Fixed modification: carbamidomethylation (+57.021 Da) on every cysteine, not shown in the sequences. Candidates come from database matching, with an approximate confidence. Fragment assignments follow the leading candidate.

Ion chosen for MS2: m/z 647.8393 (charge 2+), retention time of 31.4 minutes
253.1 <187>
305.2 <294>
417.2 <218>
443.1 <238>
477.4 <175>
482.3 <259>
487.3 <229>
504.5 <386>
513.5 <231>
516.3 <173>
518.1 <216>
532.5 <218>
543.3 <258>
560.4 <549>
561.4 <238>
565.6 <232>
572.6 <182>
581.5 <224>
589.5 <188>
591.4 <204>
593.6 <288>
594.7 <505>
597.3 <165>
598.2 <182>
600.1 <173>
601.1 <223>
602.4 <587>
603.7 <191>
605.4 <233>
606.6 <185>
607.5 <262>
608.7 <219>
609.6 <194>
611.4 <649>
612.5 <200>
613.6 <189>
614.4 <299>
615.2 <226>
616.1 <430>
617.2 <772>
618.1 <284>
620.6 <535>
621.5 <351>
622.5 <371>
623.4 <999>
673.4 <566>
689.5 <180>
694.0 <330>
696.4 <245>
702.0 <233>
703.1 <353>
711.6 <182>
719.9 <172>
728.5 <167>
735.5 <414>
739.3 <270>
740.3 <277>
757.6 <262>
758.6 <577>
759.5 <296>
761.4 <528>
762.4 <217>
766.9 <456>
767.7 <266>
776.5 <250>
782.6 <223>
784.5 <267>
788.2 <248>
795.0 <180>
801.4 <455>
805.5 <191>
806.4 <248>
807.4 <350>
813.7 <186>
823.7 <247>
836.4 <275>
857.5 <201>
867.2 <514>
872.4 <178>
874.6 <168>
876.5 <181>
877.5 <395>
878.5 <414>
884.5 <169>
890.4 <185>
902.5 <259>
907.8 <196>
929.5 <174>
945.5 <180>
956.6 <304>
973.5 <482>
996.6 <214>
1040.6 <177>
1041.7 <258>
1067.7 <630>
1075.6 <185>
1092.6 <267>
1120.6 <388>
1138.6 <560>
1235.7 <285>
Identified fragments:
ion	m/z
y2-NH3	305.2
b5-NH3	543.3
b5	560.4
b5 M+1	561.4
y5	622.5
b6	673.4
y6	735.5
b7	801.4
y7	836.4
b8-H2O	884.5
b8	902.5
b9	973.5
y8	996.6
y9	1067.7
b10	1120.6
y10	1138.6
Peptide call: RAACTIQTAFR
Confidence: high
PTMs: only the fixed ones | Theoretical neutral mass: 1293.6612 Da | Precursor mass error: +2.2 ppm | Backbone bonds with an ion: 10 of 10 | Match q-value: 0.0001 | Observed mass: 1293.664 Da

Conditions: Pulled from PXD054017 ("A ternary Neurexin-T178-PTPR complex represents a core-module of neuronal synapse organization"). The study covers Mus musculus and Rattus norvegicus. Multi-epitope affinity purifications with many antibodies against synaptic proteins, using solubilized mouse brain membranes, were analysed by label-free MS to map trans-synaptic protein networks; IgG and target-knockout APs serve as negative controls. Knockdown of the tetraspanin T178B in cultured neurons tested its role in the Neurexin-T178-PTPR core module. Recorded for this sample: material: brain membrane fraction; treatment: control IgG affinity purification; method: Orbitrap Elite, CID top10. The proteins had been digested by trypsin. Precursor fragmentation: CID. Fragment tolerance: 0.5 m/z.